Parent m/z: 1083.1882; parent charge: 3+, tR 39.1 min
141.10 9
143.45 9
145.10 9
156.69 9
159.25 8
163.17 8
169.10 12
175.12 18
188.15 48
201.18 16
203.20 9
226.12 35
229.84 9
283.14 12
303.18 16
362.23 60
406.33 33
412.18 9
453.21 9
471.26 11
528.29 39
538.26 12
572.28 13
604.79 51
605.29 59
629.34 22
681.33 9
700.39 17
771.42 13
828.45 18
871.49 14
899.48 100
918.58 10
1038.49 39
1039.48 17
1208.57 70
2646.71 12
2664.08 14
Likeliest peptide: (+304.21)-GPP(+15.99)GAAGAPGPQGFQGPAGEP(+15.99)GEP(+15.99)GQTGPAGAR 0.15; else (+304.21)-GPP(+15.99)GAAGAP(+15.99)GPQGFQGPAGEPGEP(+15.99)GQTGPAGAR 0.10; else (+304.21)-GPP(+15.99)GAAGAP(+15.99)GPQGFQGPAGEP(+15.99)GEPGQTGPAGAR 0.05; else other 0.70
Explained peaks for the leading candidate: [(175.12, "y1"), (226.12, "int. PQ"), (283.14, "int. GPQ"), (303.18, "y3"), (362.23, "b1"), (471.26, "y5"), (528.29, "y6"), (604.79, "y13-H2O^2+"), (605.29, "y13-NH3^2+"), (629.34, "y7"), (700.39, "b5"), (771.42, "b6"), (828.45, "b7"), (871.49, "a8"), (899.48, "b8"), (1038.49, "y11-H2O"), (1039.48, "y11-NH3"), (1208.57, "y13-H2O")]

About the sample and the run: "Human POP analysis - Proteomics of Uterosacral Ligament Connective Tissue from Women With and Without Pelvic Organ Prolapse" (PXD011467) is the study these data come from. Species: Homo sapiens. Recorded for this sample: material: uterosacral ligament connective tissue. Enzyme: trypsin. Recorded on Q Exactive.